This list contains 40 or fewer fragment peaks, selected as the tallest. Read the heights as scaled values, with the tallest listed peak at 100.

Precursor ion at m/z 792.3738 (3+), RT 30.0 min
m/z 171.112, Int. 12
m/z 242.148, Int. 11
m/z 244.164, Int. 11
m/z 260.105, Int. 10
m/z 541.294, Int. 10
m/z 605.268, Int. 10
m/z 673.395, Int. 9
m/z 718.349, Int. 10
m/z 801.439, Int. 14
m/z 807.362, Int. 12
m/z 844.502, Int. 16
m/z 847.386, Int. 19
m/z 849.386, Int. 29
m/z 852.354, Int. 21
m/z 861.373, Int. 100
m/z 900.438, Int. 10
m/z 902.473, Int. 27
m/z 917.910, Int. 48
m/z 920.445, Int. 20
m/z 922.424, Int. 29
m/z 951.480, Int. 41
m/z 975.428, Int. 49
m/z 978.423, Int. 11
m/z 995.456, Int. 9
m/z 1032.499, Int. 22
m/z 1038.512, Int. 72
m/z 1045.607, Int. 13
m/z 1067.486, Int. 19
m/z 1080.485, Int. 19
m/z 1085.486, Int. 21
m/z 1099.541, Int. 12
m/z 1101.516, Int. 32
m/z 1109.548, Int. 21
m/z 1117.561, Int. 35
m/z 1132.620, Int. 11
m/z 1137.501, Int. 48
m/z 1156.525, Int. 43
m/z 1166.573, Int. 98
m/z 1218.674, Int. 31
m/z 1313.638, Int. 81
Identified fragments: 244.164 (y2) | 605.268 (y5) | 718.349 (y6) | 847.386 (y7) | 861.373 (y16 2+) | 917.910 (y17 2+) | 975.428 (y18 2+) | 1067.486 (y20 2+) | 171.112 (b2) | 242.148 (b3) | 541.294 (b6)
Sequence: VAAALDLPANAGNAQEELC(+57.02)SNPK plus a sodium ion in place of a proton (+21.982 Da), site not determined
Reliability: tentative
Observed mass: 2374.100 Da

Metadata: The biological source of the sample is Polytomella sp. SAG 198.80. Conditions of this sample: strain: SAG 198.80; material: cells; medium: HAP medium with acetate (1 gC/L); time: exponential growth phase. Proteolysis: trypsin. Acquired on Q Exactive HF.